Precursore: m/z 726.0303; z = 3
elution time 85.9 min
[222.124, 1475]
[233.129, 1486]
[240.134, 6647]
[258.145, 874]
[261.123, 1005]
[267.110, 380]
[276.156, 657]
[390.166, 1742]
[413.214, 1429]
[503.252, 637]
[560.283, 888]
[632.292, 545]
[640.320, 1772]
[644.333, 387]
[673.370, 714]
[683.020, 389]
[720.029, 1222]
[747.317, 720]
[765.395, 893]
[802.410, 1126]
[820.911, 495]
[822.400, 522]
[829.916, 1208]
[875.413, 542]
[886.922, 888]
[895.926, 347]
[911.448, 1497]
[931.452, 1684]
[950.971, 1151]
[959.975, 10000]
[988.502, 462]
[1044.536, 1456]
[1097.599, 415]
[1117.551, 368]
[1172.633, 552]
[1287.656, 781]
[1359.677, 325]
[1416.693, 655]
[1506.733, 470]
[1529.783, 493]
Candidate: EKPYELEDKLEELFHEK 99%
PTMs: none
Formula: C99H150N22O33
Matched intensity: 88%
Bond coverage: 15 of 16
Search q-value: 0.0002
Observed mass: 2175.069 Da
Order taken from the database: E16-K17
Fragment ions:
- 233.129: int PY-CO
- 240.134: b2-H2O
- 258.145: b2
- 261.123: int PY
- 267.110: int HE
- 276.156: y2
- 390.166: int PYE
- 413.214: y3
- 503.252: int PYEL
- 560.283: y4
- 632.292: int PYELE
- 640.320: y15+++
- 644.333: y10++
- 673.370: y5
- 683.020: y16+++
- 720.029: precursor-H2O+++
- 747.317: int PYELED
- 765.395: y12++
- 802.410: y6
- 820.911: y13-H2O++
- 829.916: y13++
- 911.448: y14++
- 931.452: y7
- 950.971: b15++
- 959.975: y15++
- 1044.536: y8
- 1172.633: y9
- 1287.656: y10
- 1416.693: y11
- 1529.783: y12

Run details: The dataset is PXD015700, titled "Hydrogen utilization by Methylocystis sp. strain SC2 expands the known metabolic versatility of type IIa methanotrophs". Origin (species): Methylocystis hydrogenophila. Sample details: strain: SC2; material: cells. The proteins underwent trypsin digestion. The mass spectrometer used for acquisition was Q Exactive.